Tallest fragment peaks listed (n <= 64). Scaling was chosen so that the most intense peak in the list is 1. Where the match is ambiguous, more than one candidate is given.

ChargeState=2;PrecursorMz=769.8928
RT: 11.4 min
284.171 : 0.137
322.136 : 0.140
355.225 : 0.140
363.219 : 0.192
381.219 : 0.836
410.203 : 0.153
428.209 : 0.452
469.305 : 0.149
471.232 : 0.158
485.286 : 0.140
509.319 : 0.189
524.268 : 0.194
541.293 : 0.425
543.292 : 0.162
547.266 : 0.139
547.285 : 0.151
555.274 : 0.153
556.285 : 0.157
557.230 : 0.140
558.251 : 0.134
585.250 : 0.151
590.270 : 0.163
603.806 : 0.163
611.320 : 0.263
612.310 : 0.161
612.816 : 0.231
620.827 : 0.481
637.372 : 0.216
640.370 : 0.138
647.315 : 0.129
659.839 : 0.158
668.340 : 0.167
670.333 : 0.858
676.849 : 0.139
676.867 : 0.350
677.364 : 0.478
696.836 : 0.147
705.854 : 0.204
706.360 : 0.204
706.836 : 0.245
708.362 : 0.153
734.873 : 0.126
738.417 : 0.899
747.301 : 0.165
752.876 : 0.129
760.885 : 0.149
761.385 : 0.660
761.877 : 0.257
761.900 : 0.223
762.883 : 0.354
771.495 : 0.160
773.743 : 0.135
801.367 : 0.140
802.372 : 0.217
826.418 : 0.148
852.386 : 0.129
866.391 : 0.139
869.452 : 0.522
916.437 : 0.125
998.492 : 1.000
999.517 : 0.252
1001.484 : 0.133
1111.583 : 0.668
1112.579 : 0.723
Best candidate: ADLQLEMTQKPHK
How sure: 0.99
Modifications: none | Calculated monoisotopic mass: 1537.7923 Da | Error: -13.8 ppm | Share of listed intensity explained: 58% | Bond coverage: 10 of 12 | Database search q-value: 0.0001 | Observed mass: 1537.771 Da | Termini: one end was not made by the enzyme | Stretches of unproven order: A1-D2, L3-Q4
Peaks accounted for:
mz,ion
284.171,y2
381.219,y3
410.203,b4-H2O
428.209,b4
509.319,y4
524.268,b5-NH3
541.293,b5
547.285,y9-H2O++
556.285,y9++
611.320,y10-H2O++
637.372,y5
668.340,y11-NH3++
670.333,b6
676.867,y11++
677.364,y11++ iso1
696.836,b12++
738.417,y6
760.885,parent-H2O++
761.385,parent-NH3++
801.367,b7
869.452,y7
998.492,y8
1111.583,y9
1112.579,y9 iso1

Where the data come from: Sample conditions: organism: Macaca fascicularis; material: sperm. Peptides were generated by digestion with trypsin. Recorded on timsTOF Pro.